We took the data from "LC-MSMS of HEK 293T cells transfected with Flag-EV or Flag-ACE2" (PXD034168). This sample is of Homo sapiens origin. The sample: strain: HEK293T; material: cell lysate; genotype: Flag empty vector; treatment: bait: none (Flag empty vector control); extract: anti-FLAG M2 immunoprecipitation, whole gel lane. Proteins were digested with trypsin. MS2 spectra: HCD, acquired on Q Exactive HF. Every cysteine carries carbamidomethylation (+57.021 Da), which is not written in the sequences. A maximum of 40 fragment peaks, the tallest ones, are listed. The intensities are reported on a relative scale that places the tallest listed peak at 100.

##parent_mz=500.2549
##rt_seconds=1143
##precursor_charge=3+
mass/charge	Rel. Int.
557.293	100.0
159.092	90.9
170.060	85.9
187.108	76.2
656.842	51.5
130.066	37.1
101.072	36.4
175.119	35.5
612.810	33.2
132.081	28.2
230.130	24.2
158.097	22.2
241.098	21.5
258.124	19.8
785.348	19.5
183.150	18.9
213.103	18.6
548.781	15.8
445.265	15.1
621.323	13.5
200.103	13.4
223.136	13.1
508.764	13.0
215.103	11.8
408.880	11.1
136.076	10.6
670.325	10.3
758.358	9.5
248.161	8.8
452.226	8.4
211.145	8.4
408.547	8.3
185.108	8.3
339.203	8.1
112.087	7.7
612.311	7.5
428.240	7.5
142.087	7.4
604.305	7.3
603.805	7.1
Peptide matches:
1. WAQPLQNTDNRR (prob. 99%)
Modifications: none
Molecular formula: C63H99N23O20
Calculated mass: 1497.7437 Da
Error: -0.5 ppm
Cleavages seen: 7 of 11
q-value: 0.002
Protein: EH domain-containing protein 4 (EHD4, Q9H223)
Protein positions: 261-272
Neutral mass: 1497.743 Da
Termini: one end was not made by the enzyme
Residues whose order the peaks leave open: Q6-D9, N10-R11
Marked peaks: 101.07 immonium Q; 112.09 immonium R-NH3; 159.09 immonium W; 175.12 y1; 183.15 internal-PL-CO; 200.10 internal-AQ; 211.15 internal-PL; 223.14 y3++; 230.13 a2; 258.12 b2; 339.20 internal-QPL; 428.24 y3-NH3; 445.27 y3; 452.23 y7++; 508.76 y8++; 548.78 y9-NH3++; 557.29 y9++; 612.81 y10-NH3++; 621.32 y10++; 656.84 y11++; 758.36 y6-NH3